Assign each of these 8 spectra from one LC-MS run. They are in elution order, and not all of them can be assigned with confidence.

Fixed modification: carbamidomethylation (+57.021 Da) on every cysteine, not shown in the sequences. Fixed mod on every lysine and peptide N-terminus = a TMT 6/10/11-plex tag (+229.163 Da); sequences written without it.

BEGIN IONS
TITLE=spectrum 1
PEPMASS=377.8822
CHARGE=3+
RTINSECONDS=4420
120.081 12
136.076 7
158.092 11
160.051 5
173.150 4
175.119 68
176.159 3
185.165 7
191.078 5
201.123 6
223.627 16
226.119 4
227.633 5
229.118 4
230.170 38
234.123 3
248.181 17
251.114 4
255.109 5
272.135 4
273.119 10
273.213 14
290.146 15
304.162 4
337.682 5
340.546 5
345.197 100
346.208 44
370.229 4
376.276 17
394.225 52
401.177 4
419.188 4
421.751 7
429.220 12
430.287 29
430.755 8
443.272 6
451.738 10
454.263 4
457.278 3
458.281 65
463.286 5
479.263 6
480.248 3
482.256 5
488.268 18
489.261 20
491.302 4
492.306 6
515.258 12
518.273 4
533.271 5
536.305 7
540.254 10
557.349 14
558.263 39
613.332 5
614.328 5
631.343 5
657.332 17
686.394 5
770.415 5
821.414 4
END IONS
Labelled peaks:
mz,ion
175.119,y1+ +R
290.146,y2+ +D
223.627,y3++ +R
337.682,y5++ +VE
394.225,y6++ +L
345.197,b1+ +D
458.281,b2+ +L
557.349,b3+ +V
686.394,b4+ +E
421.751,b5++ +R
479.263,b6++ +D
158.092,y1-NH3+
272.135,y2-H2O+
273.119,y2-NH3+
429.220,y3-NH3+
558.263,y4-NH3+
657.332,y5-NH3+
770.415,y6-NH3+
430.287,a2+
201.123,int(VE-CO)
229.118,int(VE)
401.177,int(ERD)
230.170,cleaved tag
Likeliest peptide: DLVERDR [confident]
Chemical formula: C44[13C]4H83N14[15N]O16
Calculated mass: 1130.6247 Da
Explained intensity: 62%
Neutral mass: 1130.625 Da
Specificity: one end was not made by the enzyme

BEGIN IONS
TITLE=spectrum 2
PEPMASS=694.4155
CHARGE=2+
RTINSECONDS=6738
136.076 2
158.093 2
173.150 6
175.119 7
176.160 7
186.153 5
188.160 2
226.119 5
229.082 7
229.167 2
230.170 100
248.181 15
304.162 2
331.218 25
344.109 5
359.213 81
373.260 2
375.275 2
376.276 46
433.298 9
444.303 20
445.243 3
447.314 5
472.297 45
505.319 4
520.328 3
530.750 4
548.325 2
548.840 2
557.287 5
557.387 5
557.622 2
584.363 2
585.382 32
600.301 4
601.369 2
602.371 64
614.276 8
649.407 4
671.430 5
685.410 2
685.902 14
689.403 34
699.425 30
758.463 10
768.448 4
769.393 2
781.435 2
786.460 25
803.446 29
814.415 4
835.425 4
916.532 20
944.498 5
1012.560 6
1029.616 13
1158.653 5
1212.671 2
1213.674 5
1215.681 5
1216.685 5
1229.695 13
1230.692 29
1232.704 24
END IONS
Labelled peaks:
mz,ion
376.276,y1+ +K
505.319,y2+ +E
602.371,y3+ +P
689.403,y4+ +S
803.446,y5+ +N
916.532,y6+ +L
1029.616,y7+ +I
359.213,b1+ +E
472.297,b2+ +I
585.382,b3+ +L
699.425,b4+ +N
786.460,b5+ +S
1012.560,b7+ +PE
584.363,y3-H2O+
768.448,b5-H2O+
331.218,a1+
444.303,a2+
557.387,a3+
671.430,a4+
758.463,a5+
685.410,parent-H2O++
685.902,parent-NH3++
230.170,cleaved tag
Likeliest peptide: EILNSPEK [confident]
Chemical formula: C56[13C]8H108N12[15N]2O19
Calculated mass: 1386.8124 Da
Explained intensity: 73%
Neutral mass: 1386.816 Da
Specificity: one end was not made by the enzyme

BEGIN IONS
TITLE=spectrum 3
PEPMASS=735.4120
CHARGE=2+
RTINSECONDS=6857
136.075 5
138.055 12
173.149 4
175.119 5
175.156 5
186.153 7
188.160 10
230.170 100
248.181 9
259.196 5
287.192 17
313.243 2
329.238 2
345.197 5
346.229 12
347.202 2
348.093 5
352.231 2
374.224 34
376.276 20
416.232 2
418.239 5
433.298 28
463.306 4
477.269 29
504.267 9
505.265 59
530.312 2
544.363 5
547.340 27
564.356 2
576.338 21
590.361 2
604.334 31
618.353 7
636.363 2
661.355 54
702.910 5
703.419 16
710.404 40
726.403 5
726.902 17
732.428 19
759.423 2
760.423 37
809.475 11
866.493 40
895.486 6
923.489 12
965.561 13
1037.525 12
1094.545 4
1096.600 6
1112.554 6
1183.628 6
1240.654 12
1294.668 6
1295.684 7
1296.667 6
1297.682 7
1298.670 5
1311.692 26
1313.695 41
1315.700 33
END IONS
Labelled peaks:
mz,ion
376.276,y1+ +K
433.298,y2+ +G
547.340,y3+ +N
710.404,y4+ +Y
809.475,y5+ +V
866.493,y6+ +G
965.561,y7+ +V
1096.600,y8+ +M
1183.628,y9+ +S
287.192,b1+ +G
374.224,b2+ +S
505.265,b3+ +M
604.334,b4+ +V
661.355,b5+ +G
760.423,b6+ +V
923.489,b7+ +Y
1037.525,b8+ +N
1094.545,b9+ +G
530.312,y3-NH3+
259.196,a1+
346.229,a2+
477.269,a3+
576.338,a4+
732.428,a6+
895.486,a7+
726.403,parent-H2O++
726.902,parent-NH3++
136.075,immonium Y
230.170,cleaved tag
Likeliest peptide: GSMVGVYNGK [confident]
Chemical formula: C59[13C]8H110N14[15N]2O18S
Calculated mass: 1468.8114 Da
Explained intensity: 70%
From protein: Small ribosomal subunit protein uS19 (RPS15, P62841)
Neutral mass: 1468.809 Da
Specificity: one end was not made by the enzyme

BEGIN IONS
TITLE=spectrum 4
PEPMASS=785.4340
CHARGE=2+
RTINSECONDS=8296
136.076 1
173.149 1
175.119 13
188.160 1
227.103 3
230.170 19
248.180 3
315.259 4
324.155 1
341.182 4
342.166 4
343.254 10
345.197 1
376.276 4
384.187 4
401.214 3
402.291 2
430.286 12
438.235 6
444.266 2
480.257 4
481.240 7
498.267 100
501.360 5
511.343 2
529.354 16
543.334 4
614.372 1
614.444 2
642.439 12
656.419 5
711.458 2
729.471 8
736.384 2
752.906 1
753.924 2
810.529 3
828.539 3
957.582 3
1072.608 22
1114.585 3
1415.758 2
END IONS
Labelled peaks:
mz,ion
175.119,y1+ +R
401.214,y3+ +PQ[Deamidated]
498.267,y4+ +P
343.254,b1+ +L
430.286,b2+ +S
529.354,b3+ +V
642.439,b4+ +I
729.471,b5+ +S
828.539,b6+ +V
957.582,b7+ +E
1072.608,b8+ +D
384.187,y3-NH3+
480.257,y4-H2O+
481.240,y4-NH3+
511.343,b3-H2O+
711.458,b5-H2O+
810.529,b6-H2O+
315.259,a1+
402.291,a2+
501.360,a3+
614.444,a4+
227.103,int(PQ[Deamidated])
324.155,int(PPQ[Deamidated])
230.170,cleaved tag
Likeliest peptide: LSVISVEDPPQ[Deamidated]R [confident]
Chemical formula: C66[13C]4H117N16[15N]O23
Calculated mass: 1568.8613 Da
Explained intensity: 84%
From protein: Electron transfer flavoprotein subunit beta (ETFB, P38117)
Neutral mass: 1568.853 Da

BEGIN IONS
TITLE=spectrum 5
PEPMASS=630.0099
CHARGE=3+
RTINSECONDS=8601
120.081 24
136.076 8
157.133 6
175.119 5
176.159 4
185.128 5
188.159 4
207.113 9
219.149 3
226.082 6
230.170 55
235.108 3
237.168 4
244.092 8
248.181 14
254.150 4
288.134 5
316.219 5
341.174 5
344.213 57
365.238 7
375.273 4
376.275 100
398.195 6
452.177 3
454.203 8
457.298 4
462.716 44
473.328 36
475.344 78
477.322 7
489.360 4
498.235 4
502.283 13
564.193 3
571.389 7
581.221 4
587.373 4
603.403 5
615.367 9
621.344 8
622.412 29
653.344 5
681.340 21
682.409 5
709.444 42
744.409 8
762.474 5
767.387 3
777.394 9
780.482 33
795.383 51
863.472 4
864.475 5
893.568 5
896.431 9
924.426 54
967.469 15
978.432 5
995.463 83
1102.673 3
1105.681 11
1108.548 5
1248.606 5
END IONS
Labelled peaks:
mz,ion
376.275,y1+ +K
475.344,y2+ +V
622.412,y3+ +F
709.444,y4+ +S
780.482,y5+ +A
893.568,y6+ +I
344.213,b1+ +N
681.340,b4+ +PE[Dehydrated]E
795.383,b5+ +N
924.426,b6+ +E
995.463,b7+ +A
1108.548,b8+ +I
762.474,y5-H2O+
978.432,b7-NH3+
1248.606,b10-H2O+
316.219,a1+
653.344,a4+
767.387,a5+
896.431,a6+
967.469,a7+
157.133,int(AI-CO)
185.128,int(AI)
207.113,int(SF-CO)
226.082,int(EN-H2O)
235.108,int(SF)
244.092,int(EN)
452.177,int(PE[Dehydrated]EN)
581.221,int(PE[Dehydrated]ENE)
120.081,immonium F
230.170,cleaved tag
Likeliest peptide: NPE[Dehydrated]ENEAIASFVK [tentative] / NPEE[Dehydrated]NEAIASFVK [tentative]
Positional isomers that this scan does not fully resolve.
Neutral mass: 1887.008 Da

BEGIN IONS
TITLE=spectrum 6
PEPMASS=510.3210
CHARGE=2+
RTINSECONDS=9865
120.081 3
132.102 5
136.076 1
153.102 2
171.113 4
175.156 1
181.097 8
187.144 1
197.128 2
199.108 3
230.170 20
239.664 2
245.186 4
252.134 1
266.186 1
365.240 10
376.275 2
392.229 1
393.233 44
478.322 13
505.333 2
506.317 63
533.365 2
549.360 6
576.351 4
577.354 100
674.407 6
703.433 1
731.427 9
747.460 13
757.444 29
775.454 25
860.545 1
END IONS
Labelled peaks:
mz,ion
132.102,y1+ +L
245.186,y2+ +I
393.233,b1+ +Y
506.317,b2+ +I
577.354,b3+ +A
674.407,b4+ +P
775.454,b5+ +T
757.444,b5-H2O+
365.240,a1+
478.322,a2+
549.360,a3+
747.460,a5+
171.113,int(PT-CO)
181.097,int(PT-H2O)
199.108,int(PT)
136.076,immonium Y
230.170,cleaved tag
Likeliest peptide: YIAPTIL [confident]
Chemical formula: C47[13C]4H83N8[15N]O12
Calculated mass: 1018.6266 Da
Explained intensity: 91%
From protein: Aldehyde dehydrogenase, dimeric NADP-preferring (ALDH3A1, P30838)
Neutral mass: 1018.627 Da
Specificity: one end was not made by the enzyme

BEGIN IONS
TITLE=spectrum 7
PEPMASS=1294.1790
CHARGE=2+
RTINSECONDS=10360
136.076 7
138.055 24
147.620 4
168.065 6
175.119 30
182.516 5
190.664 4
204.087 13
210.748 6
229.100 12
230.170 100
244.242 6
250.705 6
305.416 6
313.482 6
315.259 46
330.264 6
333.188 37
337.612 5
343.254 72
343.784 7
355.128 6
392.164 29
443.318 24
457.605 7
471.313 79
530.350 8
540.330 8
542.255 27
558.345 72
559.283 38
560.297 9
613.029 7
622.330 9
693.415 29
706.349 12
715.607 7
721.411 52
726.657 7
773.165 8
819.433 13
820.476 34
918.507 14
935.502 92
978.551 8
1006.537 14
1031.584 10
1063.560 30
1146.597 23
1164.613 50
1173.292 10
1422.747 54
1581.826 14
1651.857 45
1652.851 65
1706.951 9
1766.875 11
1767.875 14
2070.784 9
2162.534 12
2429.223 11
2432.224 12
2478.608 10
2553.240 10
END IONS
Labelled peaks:
mz,ion
175.119,y1+ +R
333.188,y3+ +GT
559.283,y5+ +PE
706.349,y6+ +F
819.433,y7+ +I
918.507,y8+ +V
1031.584,y9+ +L
1422.747,y12+ +PMY
1651.857,y15+ +AGT
1766.875,y16+ +D
343.254,b1+ +L
471.313,b2+ +Q
558.345,b3+ +S
721.411,b4+ +Y
820.476,b5+ +V
935.502,b6+ +D
1006.537,b7+ +A
1063.560,b8+ +G
1164.613,b9+ +T
542.255,y5-NH3+
540.330,b3-H2O+
1146.597,b9-H2O+
315.259,a1+
443.318,a2+
530.350,a3+
693.415,a4+
978.551,a7+
229.100,int(PM)
392.164,int(PMY)
136.076,immonium Y
230.170,cleaved tag
1652.851,y15+ iso1
1767.875,y16+ iso1
Likeliest peptide: LQSYVDAGTPMYLVIFPEGTR isolated at M+1 [confident]
Chemical formula: C116[13C]4H185N26[15N]O34S
Calculated mass: 2585.3403 Da
Explained intensity: 82%
From protein: 1-acyl-sn-glycerol-3-phosphate acyltransferase epsilon (AGPAT5, Q9NUQ2)
Neutral mass: 2586.343 Da (M+1 peak)

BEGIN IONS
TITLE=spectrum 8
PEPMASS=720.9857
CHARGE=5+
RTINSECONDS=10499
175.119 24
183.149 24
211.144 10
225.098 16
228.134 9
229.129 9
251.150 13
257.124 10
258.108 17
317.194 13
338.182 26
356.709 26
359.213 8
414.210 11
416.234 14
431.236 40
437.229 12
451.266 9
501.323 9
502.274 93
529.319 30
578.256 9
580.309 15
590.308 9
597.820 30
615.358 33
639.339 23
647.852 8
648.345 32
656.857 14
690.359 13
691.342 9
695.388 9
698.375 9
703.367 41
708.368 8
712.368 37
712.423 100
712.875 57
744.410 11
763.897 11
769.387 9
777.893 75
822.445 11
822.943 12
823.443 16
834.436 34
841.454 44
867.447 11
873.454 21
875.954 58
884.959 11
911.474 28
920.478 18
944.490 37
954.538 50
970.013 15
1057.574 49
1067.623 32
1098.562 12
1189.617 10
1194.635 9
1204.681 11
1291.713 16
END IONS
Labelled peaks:
mz,ion
175.119,y1+ +R
317.194,y3+ +AA
431.236,y4+ +N
502.274,y5+ +A
615.358,y6+ +L
356.709,y7++ +P
841.454,y8+ +E
954.538,y9+ +I
1067.623,y10+ +L
1204.681,y11+ +H
1291.713,y12+ +S
359.213,b1+ +E
416.234,b2+ +G
529.319,b3+ +I
744.410,b5+ +SQ
873.454,b6+ +E
944.490,b7+ +A
1057.574,b8+ +L
1194.635,b9+ +H
597.820,b9++
648.345,b10++ +T
712.368,b11++ +Q
777.893,b12++ +M
834.436,b13++ +L
884.959,b14++ +T
920.478,b15++ +A
970.013,b16++ +V
1098.562,b18++ +QE
229.129,y2-NH3+
414.210,y4-NH3+
695.388,y7-NH3+
823.443,y8-H2O+
822.445,y15-H2O++
822.943,y15-NH3++
639.339,b10-H2O++
703.367,b11-H2O++
769.387,b12-NH3++
875.954,b14-H2O++
911.474,b15-H2O++
1189.617,b20-H2O++
501.323,a3+
183.149,int(PL-CO)
211.144,int(PL)
225.098,int(SH)
228.134,int(VQ)
251.150,int(LH)
257.124,int(ANA)
258.108,int(QE)
338.182,int(ISH)
451.266,int(ISHL)
712.875,b11++ iso1
Likeliest peptide: EGISQEALHTQMLTAVQEISHLIEPLANAAR isolated at M+1 [confident]
Chemical formula: C153[13C]4H260N43[15N]O50S
Calculated mass: 3598.8980 Da
Explained intensity: 85%
From protein: Talin-1 (TLN1, Q9Y490)
Neutral mass: 3599.892 Da (M+1 peak)

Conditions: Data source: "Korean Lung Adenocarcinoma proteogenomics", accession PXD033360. The biological material was derived from Homo sapiens. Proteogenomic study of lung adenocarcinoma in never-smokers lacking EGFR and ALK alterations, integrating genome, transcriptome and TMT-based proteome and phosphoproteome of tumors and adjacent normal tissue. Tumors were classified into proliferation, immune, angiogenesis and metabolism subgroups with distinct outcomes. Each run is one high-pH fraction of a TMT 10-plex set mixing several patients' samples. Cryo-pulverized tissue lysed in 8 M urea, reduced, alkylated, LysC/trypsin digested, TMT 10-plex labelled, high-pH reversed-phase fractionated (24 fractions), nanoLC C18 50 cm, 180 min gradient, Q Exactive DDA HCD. Experimental condition: material: lung tissue; clinical group: never-smoker lung adenocarcinoma without EGFR or ALK alteration; extract: tryptic peptides, high-pH reversed-phase fraction, global proteome; fraction: 10. The proteins had been digested by trypsin. Mass spectrometer Q Exactive, fragmentation HCD.